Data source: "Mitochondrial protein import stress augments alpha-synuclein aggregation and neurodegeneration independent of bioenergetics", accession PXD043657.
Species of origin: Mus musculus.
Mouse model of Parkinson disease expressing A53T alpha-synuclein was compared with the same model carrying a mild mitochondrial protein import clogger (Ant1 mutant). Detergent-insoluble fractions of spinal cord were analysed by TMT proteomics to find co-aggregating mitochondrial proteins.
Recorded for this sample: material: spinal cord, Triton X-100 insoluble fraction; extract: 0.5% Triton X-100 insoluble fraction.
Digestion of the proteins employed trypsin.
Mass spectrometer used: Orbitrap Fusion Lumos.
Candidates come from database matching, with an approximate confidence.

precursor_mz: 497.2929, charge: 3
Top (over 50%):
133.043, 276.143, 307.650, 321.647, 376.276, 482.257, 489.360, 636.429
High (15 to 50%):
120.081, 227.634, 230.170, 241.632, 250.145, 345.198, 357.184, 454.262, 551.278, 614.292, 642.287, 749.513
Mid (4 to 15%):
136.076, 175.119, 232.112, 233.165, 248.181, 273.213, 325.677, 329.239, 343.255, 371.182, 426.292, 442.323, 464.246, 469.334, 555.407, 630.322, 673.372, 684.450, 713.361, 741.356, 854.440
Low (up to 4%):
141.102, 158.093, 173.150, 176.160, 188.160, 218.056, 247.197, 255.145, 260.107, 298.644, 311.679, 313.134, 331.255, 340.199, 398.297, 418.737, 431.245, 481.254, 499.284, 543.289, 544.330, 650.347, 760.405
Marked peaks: 120.08 imm(F), 133.04 imm(C(cam)), 230.17 whole tag, 232.11 int(C(cam)V-CO), 241.63 b(2)++, 260.11 int(C(cam)V), 321.65 b(3)++, 345.20 b(1), 371.18 b(4)++, 376.28 y(1), 454.26 a(2), 464.25 b(2)-H2O, 482.26 b(2), 489.36 y(2), 614.29 a(3), 636.43 y(3), 642.29 b(3), 713.36 a(4), 741.36 b(4), 749.51 y(4), 854.44 b(5)
Best hit: (tmt)-DHC(cam)VLFLK(tmt)
Confidence in the match: 99%
Mods: a TMT 6/10/11-plex tag on the N-terminus, carbamidomethylation on C3 and a TMT 6/10/11-plex tag on K8
Molecular formula: C63[13C]8H114N14[15N]2O16S
Calculated monoisotopic mass: 1488.8529 Da
Mass error: +2.7 ppm
Explained intensity: 62%
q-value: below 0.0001
Protein match: Prolyl endopeptidase-like (Prepl, Q8C167)
Location: 355-362
Precursor neutral mass: 1488.857 Da
Order not shown by the fragments: none